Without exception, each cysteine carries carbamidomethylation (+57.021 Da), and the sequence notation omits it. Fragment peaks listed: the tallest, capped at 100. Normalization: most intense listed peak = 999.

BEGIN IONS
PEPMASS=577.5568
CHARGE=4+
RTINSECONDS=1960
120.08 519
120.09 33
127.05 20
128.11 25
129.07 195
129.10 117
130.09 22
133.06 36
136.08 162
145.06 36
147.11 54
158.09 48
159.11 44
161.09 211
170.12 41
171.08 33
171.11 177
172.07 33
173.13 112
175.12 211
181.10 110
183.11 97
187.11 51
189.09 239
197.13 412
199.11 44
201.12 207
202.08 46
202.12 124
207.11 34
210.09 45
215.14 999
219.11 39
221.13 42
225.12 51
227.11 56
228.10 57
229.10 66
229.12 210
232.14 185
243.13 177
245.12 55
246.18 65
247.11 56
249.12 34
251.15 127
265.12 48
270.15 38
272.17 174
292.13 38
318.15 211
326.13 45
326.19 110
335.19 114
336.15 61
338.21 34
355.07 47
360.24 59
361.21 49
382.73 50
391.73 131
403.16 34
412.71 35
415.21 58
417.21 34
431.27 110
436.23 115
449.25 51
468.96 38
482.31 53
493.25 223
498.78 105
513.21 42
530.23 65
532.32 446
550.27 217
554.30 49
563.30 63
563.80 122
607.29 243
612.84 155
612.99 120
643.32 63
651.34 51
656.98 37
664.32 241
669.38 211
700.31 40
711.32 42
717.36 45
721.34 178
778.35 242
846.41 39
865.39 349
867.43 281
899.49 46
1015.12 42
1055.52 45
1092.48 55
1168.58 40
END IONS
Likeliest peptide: EILDSRGNPTVEVDLHTAKGR [0.99]
Mods: none
Formula: C97H163N31O34
Monoisotopic mass: 2306.1979 Da
Precursor error: +0.1 ppm
Bonds covered: 14 of 20
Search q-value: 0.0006
Measured neutral mass: 2306.198 Da
Order not fixed by the main ion series: E1-I2, S5-T10
Fragment matches:
158.09,y1-NH3
175.12,y1
215.14,a2
225.12,b2-H2O
232.14,y2
243.13,b2
326.19,y6-H2O^2
335.19,y6^2
338.21,b3-H2O
360.24,y3
382.73,y7-H2O^2
391.73,y7^2
415.21,internal SRGN
431.27,y4
449.25,y8^2
498.78,y9^2
532.32,y5
554.30,y10-H2O^2
563.30,y10^2
612.84,y11^2
612.99,y17^3
651.34,y18^3
669.38,y6
867.43,b8-H2O

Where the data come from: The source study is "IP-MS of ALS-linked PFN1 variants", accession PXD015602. Taxonomy: Homo sapiens. Protease for the digest: trypsin. For these measurements the instrument was Q Exactive and fragmentation was done by HCD.